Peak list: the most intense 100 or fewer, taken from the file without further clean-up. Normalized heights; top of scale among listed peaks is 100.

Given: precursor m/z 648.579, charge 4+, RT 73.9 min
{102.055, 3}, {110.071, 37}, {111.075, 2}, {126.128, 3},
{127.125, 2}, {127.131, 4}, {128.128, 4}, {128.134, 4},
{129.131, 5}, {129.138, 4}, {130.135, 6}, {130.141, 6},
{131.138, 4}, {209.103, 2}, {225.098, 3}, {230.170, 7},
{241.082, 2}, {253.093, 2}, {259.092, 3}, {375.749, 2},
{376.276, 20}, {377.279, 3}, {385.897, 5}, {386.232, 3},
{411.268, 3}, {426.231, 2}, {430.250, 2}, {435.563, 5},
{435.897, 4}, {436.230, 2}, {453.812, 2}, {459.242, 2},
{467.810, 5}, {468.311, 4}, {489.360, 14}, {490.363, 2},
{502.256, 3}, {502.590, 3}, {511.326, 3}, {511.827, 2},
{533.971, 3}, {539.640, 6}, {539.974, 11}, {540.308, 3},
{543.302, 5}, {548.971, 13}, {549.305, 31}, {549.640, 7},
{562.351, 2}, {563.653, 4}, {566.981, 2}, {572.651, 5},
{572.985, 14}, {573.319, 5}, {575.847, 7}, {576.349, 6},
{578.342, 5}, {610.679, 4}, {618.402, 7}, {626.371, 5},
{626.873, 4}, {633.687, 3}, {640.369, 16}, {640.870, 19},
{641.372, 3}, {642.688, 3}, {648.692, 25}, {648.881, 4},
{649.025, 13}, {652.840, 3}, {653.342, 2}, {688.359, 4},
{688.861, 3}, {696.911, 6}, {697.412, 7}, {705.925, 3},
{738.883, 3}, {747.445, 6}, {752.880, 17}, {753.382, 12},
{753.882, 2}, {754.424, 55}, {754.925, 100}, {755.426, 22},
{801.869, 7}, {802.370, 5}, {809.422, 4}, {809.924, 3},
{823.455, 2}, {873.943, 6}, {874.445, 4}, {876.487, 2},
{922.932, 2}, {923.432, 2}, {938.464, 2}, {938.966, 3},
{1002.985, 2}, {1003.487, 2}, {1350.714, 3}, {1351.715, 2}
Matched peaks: [(102.055, "E immonium"), (126.128, "reporter"), (127.125, "reporter"), (127.131, "reporter"), (128.128, "reporter"), (128.134, "reporter"), (129.131, "reporter"), (129.138, "reporter"), (130.135, "reporter"), (130.141, "reporter"), (131.138, "reporter"), (230.170, "cleaved tag"), (376.276, "y1"), (377.279, "y1 isotope"), (430.250, "b2"), (489.360, "y2"), (490.363, "y2 isotope"), (578.342, "b7-H3PO4(2+)"), (618.402, "y3"), (652.840, "b8-H3PO4(2+)"), (653.342, "b8-H3PO4(2+) isotope"), (688.359, "b9-H3PO4(2+)"), (688.861, "b9-H3PO4(2+) isotope"), (747.445, "y4"), (752.880, "b10-H3PO4(2+)"), (753.382, "b10-H3PO4(2+) isotope"), (753.882, "b10-H3PO4(2+) 2nd isotope"), (801.869, "b10(2+)"), (802.370, "b10(2+) isotope"), (809.422, "b11-H3PO4(2+)"), (809.924, "b11-H3PO4(2+) isotope"), (873.943, "b12-H3PO4(2+)"), (874.445, "b12-H3PO4(2+) isotope"), (876.487, "y5"), (922.932, "b12(2+)"), (923.432, "b12(2+) isotope"), (938.464, "b13-H3PO4(2+)"), (938.966, "b13-H3PO4(2+) isotope"), (1002.985, "b14-H3PO4(2+)"), (1003.487, "b14-H3PO4(2+) isotope")]
Candidates:
1) (tmt)-AELS(ph)EGK(tmt)C(mmts)AELEEELK(tmt) - very strong
Calculated monoisotopic mass: 2590.2880 Da
Bonds covered: 7 of 15
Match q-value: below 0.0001
Species: Mus musculus

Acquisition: Sample origin: Mus musculus. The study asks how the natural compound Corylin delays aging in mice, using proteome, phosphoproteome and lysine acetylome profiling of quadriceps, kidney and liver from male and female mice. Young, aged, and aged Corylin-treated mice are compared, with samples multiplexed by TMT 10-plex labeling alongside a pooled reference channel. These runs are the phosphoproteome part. Experimental condition: strain: C57BL/6J; material: quadriceps muscle; extract: TiO2 phosphopeptide enrichment (acetyl-lysine flow-through); sex: female; mixed groups: young, aged, aged + Corylin, pooled reference. Proteins were cut into peptides with trypsin. Measured on Orbitrap Fusion Lumos.